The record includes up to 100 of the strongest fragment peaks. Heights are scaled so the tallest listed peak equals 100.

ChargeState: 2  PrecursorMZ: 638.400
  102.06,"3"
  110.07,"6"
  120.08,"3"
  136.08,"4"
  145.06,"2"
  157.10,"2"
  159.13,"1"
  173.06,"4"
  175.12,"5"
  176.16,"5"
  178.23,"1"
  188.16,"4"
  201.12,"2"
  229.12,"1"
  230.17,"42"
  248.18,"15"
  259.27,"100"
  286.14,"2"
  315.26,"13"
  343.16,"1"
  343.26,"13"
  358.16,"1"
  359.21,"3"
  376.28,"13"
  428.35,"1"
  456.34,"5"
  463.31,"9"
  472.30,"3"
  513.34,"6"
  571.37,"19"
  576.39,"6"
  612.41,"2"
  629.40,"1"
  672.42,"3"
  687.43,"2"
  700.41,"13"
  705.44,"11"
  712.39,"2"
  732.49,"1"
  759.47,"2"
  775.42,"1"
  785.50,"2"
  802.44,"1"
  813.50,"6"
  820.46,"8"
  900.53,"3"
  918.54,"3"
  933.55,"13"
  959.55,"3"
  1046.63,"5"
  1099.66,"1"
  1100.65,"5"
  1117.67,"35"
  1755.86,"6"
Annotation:
376.28 y1
463.31 y2
576.39 y3
705.44 y4
820.46 y5
933.55 y6
343.26 b1
456.34 b2
571.37 b3
700.41 b4
813.50 b5
900.53 b6
687.43 y4-H2O
315.26 a1
428.35 a2
672.42 a4
785.50 a5
629.40 precursor-H2O^2+
358.16 internal LDE
102.06 immonium E
230.17 whole tag
Possible identities:
- (tmt)-ILDELSK(tmt)	confident
Mods: a TMT 6/10/11-plex tag on the N-terminus and a TMT 6/10/11-plex tag on K7 | Chemical formula: C52[13C]8H104N10[15N]2O17 | Theoretical neutral mass: 1274.7851 Da

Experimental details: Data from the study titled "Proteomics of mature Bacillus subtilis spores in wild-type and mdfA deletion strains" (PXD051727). The sample was obtained from Bacillus subtilis PY79. Sample conditions: strain: PY79; material: mature spores; extract: high pH reversed-phase peptide fraction; fraction: 4. Digestion was done with trypsin. Measured on Orbitrap Fusion.